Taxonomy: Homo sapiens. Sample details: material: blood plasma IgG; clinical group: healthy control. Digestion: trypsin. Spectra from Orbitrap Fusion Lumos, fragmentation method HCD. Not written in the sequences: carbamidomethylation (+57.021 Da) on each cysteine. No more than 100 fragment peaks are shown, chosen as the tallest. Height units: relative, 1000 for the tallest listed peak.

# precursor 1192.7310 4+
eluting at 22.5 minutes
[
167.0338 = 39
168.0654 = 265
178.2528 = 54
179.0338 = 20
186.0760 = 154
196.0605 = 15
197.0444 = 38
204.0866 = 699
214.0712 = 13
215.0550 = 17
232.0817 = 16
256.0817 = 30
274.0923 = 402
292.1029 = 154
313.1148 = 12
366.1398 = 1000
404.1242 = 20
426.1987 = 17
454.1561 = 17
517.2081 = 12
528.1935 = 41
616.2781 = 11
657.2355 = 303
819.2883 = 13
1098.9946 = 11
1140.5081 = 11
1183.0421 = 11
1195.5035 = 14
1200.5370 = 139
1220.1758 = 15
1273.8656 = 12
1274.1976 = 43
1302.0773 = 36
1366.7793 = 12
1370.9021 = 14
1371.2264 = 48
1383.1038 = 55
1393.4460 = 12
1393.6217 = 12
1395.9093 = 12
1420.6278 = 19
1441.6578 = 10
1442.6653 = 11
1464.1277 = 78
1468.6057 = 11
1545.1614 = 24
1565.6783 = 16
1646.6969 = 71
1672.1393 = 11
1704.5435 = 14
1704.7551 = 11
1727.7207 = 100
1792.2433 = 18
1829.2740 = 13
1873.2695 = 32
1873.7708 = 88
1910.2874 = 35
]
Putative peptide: no confident match